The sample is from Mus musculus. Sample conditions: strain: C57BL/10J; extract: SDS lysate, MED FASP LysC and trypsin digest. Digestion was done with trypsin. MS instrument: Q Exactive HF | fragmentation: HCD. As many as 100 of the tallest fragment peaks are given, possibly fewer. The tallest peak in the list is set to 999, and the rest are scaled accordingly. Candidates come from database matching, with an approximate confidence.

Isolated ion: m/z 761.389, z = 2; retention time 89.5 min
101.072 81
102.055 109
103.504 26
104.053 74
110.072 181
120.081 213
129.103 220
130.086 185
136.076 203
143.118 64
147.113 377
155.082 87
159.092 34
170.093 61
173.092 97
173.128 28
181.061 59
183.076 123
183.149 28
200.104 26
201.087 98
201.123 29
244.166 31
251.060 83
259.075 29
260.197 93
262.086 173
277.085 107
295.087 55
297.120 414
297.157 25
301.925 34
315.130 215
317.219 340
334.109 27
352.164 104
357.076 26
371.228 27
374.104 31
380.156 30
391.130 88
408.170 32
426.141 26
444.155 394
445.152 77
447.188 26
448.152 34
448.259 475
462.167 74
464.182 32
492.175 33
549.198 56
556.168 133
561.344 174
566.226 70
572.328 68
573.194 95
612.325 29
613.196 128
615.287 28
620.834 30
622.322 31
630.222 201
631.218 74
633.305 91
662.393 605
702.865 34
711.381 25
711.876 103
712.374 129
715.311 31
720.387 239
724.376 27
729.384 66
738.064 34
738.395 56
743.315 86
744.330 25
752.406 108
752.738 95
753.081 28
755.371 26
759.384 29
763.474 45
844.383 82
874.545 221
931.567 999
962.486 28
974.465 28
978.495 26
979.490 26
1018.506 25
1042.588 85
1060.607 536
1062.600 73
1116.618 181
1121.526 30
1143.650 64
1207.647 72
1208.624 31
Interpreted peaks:
a1: 102.055
immonium M: 104.053
y1-H2O: 129.103
y1-NH3: 130.086
y1: 147.113
a2: 173.092
internal-VT-CO: 173.128
b2-H2O: 183.076
b2: 201.087
internal-VT: 201.123
internal-M[Oxidation]E-H2O: 259.075
y2: 260.197
internal-NM[Oxidation]: 262.086
internal-M[Oxidation]E: 277.085
b3-H2O: 297.120
b3: 315.130
y3: 317.219
internal-M[Oxidation]EG: 334.109
internal-GIVT: 371.228
internal-NM[Oxidation]E: 391.130
b4-H2O: 444.155
internal-M[Oxidation]EGI: 447.188
internal-NM[Oxidation]EG: 448.152
y4: 448.259
b4: 462.167
y5: 561.344
b5-H2O: 573.194
b6-H2O: 630.222
y6: 662.393
p-CH4SO^2: 729.384
y8: 874.545
y9: 931.567
y10: 1060.607
y11-CH4SO: 1143.650
y11: 1207.647
Matches:
1. EANM[Oxidation]EGIVTIMGLK (confidence 0.99)
PTMs: oxidation on M4 | Chemical formula: C64H112N16O22S2 | Bonds covered: 11 of 13 | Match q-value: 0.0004 | Stretches of unproven order: E1-A2, I7-V8